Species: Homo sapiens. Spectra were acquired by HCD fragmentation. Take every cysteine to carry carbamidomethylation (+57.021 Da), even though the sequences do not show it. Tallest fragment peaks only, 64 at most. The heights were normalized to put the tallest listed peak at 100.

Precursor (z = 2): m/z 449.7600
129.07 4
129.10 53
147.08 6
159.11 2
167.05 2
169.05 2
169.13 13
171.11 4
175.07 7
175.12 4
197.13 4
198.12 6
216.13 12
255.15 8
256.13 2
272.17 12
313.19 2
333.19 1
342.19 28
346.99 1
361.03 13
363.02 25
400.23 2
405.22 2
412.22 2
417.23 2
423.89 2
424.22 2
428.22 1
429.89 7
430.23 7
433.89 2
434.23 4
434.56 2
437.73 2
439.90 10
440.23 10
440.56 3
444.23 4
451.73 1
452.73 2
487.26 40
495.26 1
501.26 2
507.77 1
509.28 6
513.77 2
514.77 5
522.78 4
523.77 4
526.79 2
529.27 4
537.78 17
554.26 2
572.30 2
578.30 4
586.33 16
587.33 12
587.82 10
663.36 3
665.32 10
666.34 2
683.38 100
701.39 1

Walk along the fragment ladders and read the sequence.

With a charge of 2+, the precursor at m/z 449.7600 amounts to 897.505 Da as a neutral molecule.

Series: y; read from: C-terminus; start: water plus a proton (19.018):
y1 175.12: +156.10 = R
y2 272.17: +97.05 = P
y3 400.23: +128.06 = Q
y4 487.26: +87.03 = S
y5 586.33: +99.07 = V
y6 683.38: +97.05 = P
From the last y ion to the intact peptide (MH+): 215.13 = a gap that could be K + S

For the b series, read from the N-terminus and start from a proton (1.007):
b2 216.13: +215.12 = a gap that could be K + S
b3 313.19: +97.06 = P

Putting the steps together: {215.12}PVSQPR. This is not a full sequence.

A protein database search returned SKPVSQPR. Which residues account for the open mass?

215.12 = SK (calculated 215.127)
The whole peptide comes to 897.503 Da, against 897.505 measured.

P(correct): 99%
Marked peaks: 169.13 is internal PV-CO | 175.12 is y1 | 197.13 is internal PV | 198.12 is b2-H2O | 216.13 is b2 | 255.15 is y2-NH3 | 272.17 is y2 | 313.19 is b3 | 333.19 is y6-H2O²⁺ | 342.19 is y6²⁺ | 400.23 is y3 | 412.22 is internal PVSQ | 487.26 is y4 | 586.33 is y5 | 683.38 is y6